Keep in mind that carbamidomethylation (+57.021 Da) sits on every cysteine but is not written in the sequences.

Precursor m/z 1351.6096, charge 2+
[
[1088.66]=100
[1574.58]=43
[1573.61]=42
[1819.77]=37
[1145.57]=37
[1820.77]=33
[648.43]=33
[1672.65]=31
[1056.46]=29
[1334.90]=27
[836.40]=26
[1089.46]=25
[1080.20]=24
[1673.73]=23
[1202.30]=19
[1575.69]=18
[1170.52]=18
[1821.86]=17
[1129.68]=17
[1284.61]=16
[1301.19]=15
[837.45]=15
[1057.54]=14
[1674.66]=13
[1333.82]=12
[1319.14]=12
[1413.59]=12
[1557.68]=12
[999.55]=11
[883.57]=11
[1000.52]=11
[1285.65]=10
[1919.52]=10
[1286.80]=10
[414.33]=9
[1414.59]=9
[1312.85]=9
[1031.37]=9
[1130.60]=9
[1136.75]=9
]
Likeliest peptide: LWNLPCVFVCENNGYGMGTSVER
Reliability: 99%
Modifications: only the fixed ones | Elemental formula: C117H176N32O36S3 | Monoisotopic mass: 2701.2087 Da | Cleavages seen: 13 of 22 | Neutral mass: 2701.205 Da | Stretches of unproven order: L1-W2, P5-V7, G16-M17, G18-R23
Marked peaks:
[
[1088.66]=100 (y19++)
[1574.58]=43 (y14 iso1)
[1573.61]=42 (y14)
[1819.77]=37 (y16)
[1145.57]=37 (n/a)
[1820.77]=33 (y16 iso1)
[648.43]=33 (y6)
[1672.65]=31 (y15)
[1056.46]=29 (y10)
[1334.90]=27 (n/a)
[836.40]=26 (y8)
[1089.46]=25 (n/a)
[1080.20]=24 (n/a)
[1673.73]=23 (y15 iso1)
[1202.30]=19 (y21++)
[1575.69]=18 (n/a)
[1170.52]=18 (y11)
[1821.86]=17 (n/a)
[1129.68]=17 (b9)
[1284.61]=16 (y12)
[1301.19]=15 (n/a)
[837.45]=15 (y8 iso1)
[1057.54]=14 (y10 iso1)
[1674.66]=13 (n/a)
[1333.82]=12 (n/a)
[1319.14]=12 (n/a)
[1413.59]=12 (y13)
[1557.68]=12 (n/a)
[999.55]=11 (y9)
[883.57]=11 (b7)
[1000.52]=11 (n/a)
[1285.65]=10 (y12 iso1)
[1919.52]=10 (n/a)
[1286.80]=10 (n/a)
[414.33]=9 (b3)
[1414.59]=9 (y13 iso1)
[1312.85]=9 (n/a)
[1031.37]=9 (n/a)
[1130.60]=9 (b9 iso1)
[1136.75]=9 (n/a)
]

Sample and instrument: The sample analysed here came from Magallana gigas. Conditions of this sample: material: gill mitochondria; extract: phosphoprotein-enriched mitochondrial proteins. Enzyme used for proteolysis: trypsin. Fragment tolerance: 0.5 m/z.